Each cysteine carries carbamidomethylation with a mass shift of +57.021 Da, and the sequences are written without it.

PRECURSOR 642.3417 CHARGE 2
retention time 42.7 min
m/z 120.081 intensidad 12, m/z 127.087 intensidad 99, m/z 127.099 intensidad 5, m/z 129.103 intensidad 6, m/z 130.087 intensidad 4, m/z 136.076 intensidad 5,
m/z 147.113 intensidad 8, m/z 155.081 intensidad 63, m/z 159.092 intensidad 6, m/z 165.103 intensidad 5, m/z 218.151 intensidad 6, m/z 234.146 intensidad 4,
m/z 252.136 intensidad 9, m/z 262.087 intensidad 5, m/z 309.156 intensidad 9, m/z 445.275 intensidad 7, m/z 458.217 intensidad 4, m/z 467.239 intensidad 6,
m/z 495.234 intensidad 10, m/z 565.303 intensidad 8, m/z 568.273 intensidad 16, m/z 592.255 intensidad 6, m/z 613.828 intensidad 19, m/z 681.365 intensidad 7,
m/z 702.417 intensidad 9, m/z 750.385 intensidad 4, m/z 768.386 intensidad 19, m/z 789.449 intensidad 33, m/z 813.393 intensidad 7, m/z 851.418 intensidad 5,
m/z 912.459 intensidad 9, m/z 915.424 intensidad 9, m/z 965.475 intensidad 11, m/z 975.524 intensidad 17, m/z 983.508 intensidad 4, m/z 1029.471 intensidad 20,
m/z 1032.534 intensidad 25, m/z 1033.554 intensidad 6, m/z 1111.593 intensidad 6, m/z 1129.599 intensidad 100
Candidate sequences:
* GPPGWSGTVQVAK (99%)
Modified residues: none | Molecular formula: C58H90N16O17 | Calculated mass: 1282.6670 Da | Precursor error: +1.4 ppm | Bonds covered: 9 of 12 | Taxon: Aspergillus oryzae | Measured neutral mass: 1282.669 Da | Order taken from the database: G7-V9, Q10-V11
Identified fragments: 127.09 is a2, 129.10 is y1-H2O, 130.09 is y1-NH3, 147.11 is y1, 155.08 is b2, 159.09 is Imm-W, 218.15 is y2, 252.14 is b3, 309.16 is b4, 445.28 is y4, 467.24 is a5, 495.23 is b5, 565.30 is y11^2, 613.83 is y12^2, 702.42 is y7, 789.45 is y8, 975.52 is y9, 1032.53 is y10, 1111.59 is y11-H2O, 1129.60 is y11
Probably mixed in: AAINM[+15.9949]SLGGGYSK, 2+, precursor 642.81. Ions: 234.15 is y2, 568.27 is y6, 768.39 is y8, 915.42 is y9, 1029.47 is y10

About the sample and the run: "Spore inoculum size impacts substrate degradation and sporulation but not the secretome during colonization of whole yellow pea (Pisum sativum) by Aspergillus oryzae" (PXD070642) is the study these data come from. Species in the dataset: Lathyrus oleraceus and Aspergillus oryzae RIB40. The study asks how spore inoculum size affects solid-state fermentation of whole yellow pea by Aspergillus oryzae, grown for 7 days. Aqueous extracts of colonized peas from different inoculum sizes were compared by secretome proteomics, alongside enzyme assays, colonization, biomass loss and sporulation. Aqueous extracts of colonized peas; SDC lysis, TCEP/CAA reduction-alkylation, Lys-C/trypsin digestion, C18 cleanup; nanoLC C18 85 min gradient, Orbitrap Exploris 480 DDA HCD, technical triplicates. Conditions of this sample: material: aqueous extract of colonized pea; time: 7 days; medium: whole yellow pea (solid-state fermentation). Digested with trypsin. The instrument was Orbitrap Exploris 480.